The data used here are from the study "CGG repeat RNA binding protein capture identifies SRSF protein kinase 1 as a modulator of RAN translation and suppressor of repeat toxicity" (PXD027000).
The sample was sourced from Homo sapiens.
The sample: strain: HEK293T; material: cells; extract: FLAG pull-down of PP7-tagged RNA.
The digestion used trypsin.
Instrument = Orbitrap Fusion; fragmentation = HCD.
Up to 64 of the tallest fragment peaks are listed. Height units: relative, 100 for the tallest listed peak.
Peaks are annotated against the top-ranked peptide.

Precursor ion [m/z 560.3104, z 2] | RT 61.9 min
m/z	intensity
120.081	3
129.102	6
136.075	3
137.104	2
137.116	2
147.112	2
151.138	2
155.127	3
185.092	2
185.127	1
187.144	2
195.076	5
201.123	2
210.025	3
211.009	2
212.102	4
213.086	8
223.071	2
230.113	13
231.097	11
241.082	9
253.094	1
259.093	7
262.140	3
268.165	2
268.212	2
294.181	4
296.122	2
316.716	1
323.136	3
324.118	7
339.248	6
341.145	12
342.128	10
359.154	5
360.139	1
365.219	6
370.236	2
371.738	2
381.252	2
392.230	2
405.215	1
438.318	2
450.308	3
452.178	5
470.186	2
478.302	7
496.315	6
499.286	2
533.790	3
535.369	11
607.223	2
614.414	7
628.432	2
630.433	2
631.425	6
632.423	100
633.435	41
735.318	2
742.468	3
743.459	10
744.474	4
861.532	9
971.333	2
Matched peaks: 632.423 (y6+); 230.113 (internal-TQ); 341.145 (internal-ETQ-H2O); 231.097 (a2+); 535.369 (y5+); 342.128 (b3-H2O+); 743.459 (y7-NH3+); 241.082 (b2-H2O+); 861.532 (y8+); 259.093 (b2+); 478.302 (internal-PPVAL); 339.248 (y3+); 365.219 (internal-PPVA); 359.154 (internal-ETQ); 212.102 (internal-TQ-H2O); 294.181 (internal-PPV); 155.127 (y1+); 268.165 (internal-PVA); 137.116 (y1-H2O+); 470.186 (b4-H2O+); 381.252 (internal-PVAL); 268.212 (y2+); 438.318 (y4+); 316.716 (y6++); 360.139 (b3+); 185.127 (internal-AL)
Assignment: EETQPPVALK[Label:13C(6)15N(2)]
Confidence: 99%
Molecular formula: C43[13C]6H82N10[15N]2O17
Monoisotopic mass: 1118.6063 Da
Matched intensity: 61%
Bonds covered: 8 of 9
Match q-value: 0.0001
Organism: Homo sapiens
Precursor neutral mass: 1118.606 Da